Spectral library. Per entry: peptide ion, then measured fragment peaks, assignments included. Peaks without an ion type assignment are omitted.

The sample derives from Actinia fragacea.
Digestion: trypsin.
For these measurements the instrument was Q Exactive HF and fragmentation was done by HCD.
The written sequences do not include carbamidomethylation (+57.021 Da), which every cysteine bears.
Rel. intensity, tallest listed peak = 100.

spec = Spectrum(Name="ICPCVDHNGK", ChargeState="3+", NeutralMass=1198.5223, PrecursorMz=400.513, mz=[110.071,129.102,130.086,133.042,147.112,204.133,246.126,274.120,318.175,415.182,438.205,455.198,455.233,463.708,472.182,543.722,570.258,669.327,811.345,812.331,829.356], h=[93,100,29,25,36,10,11,15,15,7,8,10,15,35,8,7,16,23,8,12,29], annotation=["imm H","y1-H2O","y1-NH3","imm C(cam)","y1","y2","a2","b2","y3","y7^2","y4-NH3","y8-NH3^2","y4","y8^2","PCVD internal","y9^2","y5","y6","y7-H2O","y7-NH3","y7"])
Confidence: 99%

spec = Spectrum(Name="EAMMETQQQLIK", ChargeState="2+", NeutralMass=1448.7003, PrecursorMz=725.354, mz=[101.071,102.055,104.053,129.102,130.086,147.112,173.091,183.076,201.086,260.196,314.115,332.126,373.279,501.336,629.394,740.427,757.453,858.500,969.530,987.542,1118.583], h=[20,14,71,49,24,56,44,24,100,19,55,48,17,15,24,13,24,85,21,96,65], annotation=["imm Q","a1","imm M","y1-H2O","y1-NH3","y1","a2","b2-H2O","b2","y2","b3-H2O","b3","y3","y4","y5","y6-NH3","y6","y7","y8-H2O","y8","y9"])
Confidence: 99%

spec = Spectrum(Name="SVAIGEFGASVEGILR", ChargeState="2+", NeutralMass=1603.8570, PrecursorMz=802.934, mz=[120.081,157.133,159.112,171.112,175.118,185.128,187.107,201.123,205.096,229.117,258.144,276.133,288.202,300.154,315.165,410.237,458.305,539.281,587.348,686.415,773.448,844.480,901.505,1048.568,1177.610,1216.629,1234.640,1347.720,1418.745], h=[34,14,15,9,13,11,43,7,8,6,60,7,7,10,9,9,16,6,12,6,20,19,64,53,21,10,100,12,9], annotation=["imm F","AI-CO internal","a2","VA internal","y1","AI internal","b2","VE-CO internal","FG internal","VE internal","b3","FGA internal","y2","IGE internal","GASV internal","b5-H2O","y4","b6-H2O","y5","y6","y7","y8","y9","y10","y11","y12-H2O","y12","y13","y14"])
Confidence: 99%

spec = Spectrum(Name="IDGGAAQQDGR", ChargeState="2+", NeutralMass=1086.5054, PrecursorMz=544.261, mz=[101.071,158.093,173.056,175.119,186.088,200.103,201.124,229.119,230.077,232.141,257.124,258.145,286.140,301.114,325.150,343.161,347.166,372.151,458.199,475.226,585.273,586.259,603.284,657.290,674.321,728.329,745.357,802.379,842.370,859.401,956.413,957.406,974.427], h=[3,3,5,10,9,4,30,25,15,42,5,4,5,23,3,4,10,8,5,27,6,9,32,5,62,4,21,17,4,100,7,8,91], annotation=["imm Q","y1-NH3","DG internal","y1","GGA internal","AQ internal","a2","b2","DGG internal","y2","QQ internal","a3","b3","QDG internal","b4-H2O","b4","y3","QQD internal","y4-NH3","y4","y5-H2O","y5-NH3","y5","y6-NH3","y6","y7-NH3","y7","y8","y9-NH3","y9","y10-H2O","y10-NH3","y10"])
Confidence: 99%